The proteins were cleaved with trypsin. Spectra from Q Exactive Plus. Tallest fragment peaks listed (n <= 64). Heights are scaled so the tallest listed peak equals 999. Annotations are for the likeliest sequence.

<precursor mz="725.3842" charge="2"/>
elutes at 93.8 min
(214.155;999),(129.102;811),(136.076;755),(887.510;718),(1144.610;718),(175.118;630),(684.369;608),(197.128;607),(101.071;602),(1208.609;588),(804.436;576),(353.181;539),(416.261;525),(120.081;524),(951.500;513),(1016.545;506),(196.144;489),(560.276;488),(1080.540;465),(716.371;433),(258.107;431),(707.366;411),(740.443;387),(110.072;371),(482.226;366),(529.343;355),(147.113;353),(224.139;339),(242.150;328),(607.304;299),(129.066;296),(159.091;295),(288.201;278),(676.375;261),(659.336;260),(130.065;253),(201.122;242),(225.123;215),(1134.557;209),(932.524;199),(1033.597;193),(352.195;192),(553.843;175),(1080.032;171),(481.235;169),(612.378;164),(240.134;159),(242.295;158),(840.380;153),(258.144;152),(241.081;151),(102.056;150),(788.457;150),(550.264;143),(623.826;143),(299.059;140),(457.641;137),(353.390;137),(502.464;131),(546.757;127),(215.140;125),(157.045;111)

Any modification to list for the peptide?
Yes, the peptide bears oxidation on M7.

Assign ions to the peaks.
175.118 = y1+, 288.201 = y2+, 416.261 = y3+, 529.343 = y4+, 676.375 = y5+, 804.436 = y6+, 951.500 = y7+, 1080.540 = y8+, 1208.609 = y9+, 242.150 = b2+, 612.378 = y5-CH4SO+, 740.443 = y6-CH4SO+, 887.510 = y7-CH4SO+, 1016.545 = y8-CH4SO+, 1144.610 = y9-CH4SO+, 224.139 = b2-H2O+, 225.123 = b2-NH3+, 352.195 = b3-H2O+, 353.181 = b3-NH3+, 481.235 = b4-H2O+, 482.226 = b4-NH3+, 101.071 = a1+, 214.155 = a2+, 716.371 = parent-H2O++, 258.107 = internal-QE, 102.056 = E immonium, 120.081 = F immonium

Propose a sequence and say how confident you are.
QIQEFQM[Oxidation]IQIR
Probability correct: 0.90

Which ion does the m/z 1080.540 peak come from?
You are looking at y8+ at m/z 1080.540, which corresponds to the last 8 residues (EFQMIQIR), charge 1+.